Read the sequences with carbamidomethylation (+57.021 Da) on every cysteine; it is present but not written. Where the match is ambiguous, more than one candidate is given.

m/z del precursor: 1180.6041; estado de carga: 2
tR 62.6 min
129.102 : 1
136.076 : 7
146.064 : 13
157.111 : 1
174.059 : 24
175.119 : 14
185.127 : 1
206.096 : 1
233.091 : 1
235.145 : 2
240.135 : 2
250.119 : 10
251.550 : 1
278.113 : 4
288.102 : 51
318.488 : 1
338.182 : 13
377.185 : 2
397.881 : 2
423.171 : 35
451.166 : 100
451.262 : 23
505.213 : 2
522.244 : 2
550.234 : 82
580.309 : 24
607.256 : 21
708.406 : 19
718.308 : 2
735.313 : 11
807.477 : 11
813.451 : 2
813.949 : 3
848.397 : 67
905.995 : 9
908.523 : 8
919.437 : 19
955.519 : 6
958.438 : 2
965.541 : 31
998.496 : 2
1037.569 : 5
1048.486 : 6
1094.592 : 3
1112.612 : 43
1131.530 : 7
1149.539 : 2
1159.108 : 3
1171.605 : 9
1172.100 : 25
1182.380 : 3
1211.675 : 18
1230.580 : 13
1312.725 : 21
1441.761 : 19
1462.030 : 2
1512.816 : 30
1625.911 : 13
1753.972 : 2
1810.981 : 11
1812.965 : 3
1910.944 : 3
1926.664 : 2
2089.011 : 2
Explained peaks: y_1 175.119 | y_2 338.182 | y_3 451.262 | y_4 580.309 | y_5 708.406 | y_6 807.477 | y_7 908.523 | y_8 965.541 | y_9 1112.612 | y_10 1211.675 | y_11 1312.725 | y_12 1441.761 | y_13 1512.816 | y_14 1625.911 | y_14^2 813.451 | y_15 1753.972 | y_16 1810.981 | y_16^2 905.995 | y_17^2 955.519 | b_1 174.059 | b_2 288.102 | b_3 451.166 | b_4 550.234 | b_5 607.256 | b_6 735.313 | b_7 848.397 | b_8 919.437 | b_9 1048.486 | b_10 1149.539 | y_9-H2O 1094.592 | b_10-H2O 1131.530 | b_11-H2O 1230.580 | a_1 146.064 | a_3 423.171 | prec-H2O^2 1171.605 | prec-NH3^2 1172.100 | internal-LA 185.127 | internal-NY-CO 250.119 | internal-NY 278.113 | internal-NYV 377.185 | imm(Y) 136.076 | y_14^2 M+1 813.949
ID: [Acetyl]-MNYVGQLAETVFGTVKELYR, 99%
Intensity explained: 95% | Bonds covered: 19 of 19 | Protein match: Phosphatidate phosphatase LPIN3 (LPIN3, Q9BQK8) | Location: 1-20 | Species: Homo sapiens

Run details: The sample was obtained from Homo sapiens. Digestion protease: trypsin. Frag. method: HCD.